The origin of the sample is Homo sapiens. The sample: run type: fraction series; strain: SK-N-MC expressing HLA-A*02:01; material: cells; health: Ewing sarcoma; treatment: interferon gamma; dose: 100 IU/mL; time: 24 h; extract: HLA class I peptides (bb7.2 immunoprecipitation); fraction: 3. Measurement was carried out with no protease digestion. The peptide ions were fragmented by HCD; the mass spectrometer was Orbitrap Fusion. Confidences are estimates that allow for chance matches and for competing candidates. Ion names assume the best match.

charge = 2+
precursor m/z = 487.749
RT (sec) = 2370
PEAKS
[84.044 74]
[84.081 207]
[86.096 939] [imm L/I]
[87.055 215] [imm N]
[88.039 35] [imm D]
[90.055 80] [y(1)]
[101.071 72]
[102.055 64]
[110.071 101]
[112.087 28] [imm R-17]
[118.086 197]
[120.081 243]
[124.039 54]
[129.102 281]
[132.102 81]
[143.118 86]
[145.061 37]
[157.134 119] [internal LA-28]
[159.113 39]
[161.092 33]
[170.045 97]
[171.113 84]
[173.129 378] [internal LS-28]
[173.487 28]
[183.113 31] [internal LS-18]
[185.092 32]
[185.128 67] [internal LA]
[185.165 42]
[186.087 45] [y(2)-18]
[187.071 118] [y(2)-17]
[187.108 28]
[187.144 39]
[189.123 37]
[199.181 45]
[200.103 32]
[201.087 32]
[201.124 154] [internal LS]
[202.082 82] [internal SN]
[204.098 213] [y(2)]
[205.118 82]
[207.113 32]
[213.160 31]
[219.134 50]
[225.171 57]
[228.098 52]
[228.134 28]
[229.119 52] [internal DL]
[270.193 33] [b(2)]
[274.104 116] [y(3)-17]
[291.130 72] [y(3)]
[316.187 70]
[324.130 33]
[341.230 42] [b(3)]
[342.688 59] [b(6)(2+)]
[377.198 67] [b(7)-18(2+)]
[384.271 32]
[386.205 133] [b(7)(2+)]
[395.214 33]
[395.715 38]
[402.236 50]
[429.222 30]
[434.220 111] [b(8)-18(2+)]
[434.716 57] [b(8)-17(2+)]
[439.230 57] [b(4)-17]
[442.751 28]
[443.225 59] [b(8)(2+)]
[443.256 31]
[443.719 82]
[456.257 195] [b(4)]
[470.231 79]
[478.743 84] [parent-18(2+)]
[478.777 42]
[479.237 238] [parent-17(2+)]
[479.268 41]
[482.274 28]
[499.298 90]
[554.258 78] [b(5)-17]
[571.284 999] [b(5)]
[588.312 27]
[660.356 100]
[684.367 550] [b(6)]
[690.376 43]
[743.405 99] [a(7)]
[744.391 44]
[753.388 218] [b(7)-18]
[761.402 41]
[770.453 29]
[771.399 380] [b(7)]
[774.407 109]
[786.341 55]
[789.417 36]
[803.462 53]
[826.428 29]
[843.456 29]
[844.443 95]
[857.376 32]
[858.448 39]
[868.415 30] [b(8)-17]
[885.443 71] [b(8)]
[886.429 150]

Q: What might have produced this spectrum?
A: RLADDLSNA
Certainty: very strong, 99%

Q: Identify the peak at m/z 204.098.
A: m/z 204.098: y(2), the last 2 residues (NA), charge 1+.

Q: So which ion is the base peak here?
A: The peak at m/z 571.284 belongs to b(5), i.e. the first 5 residues (RLADD), charge 1+.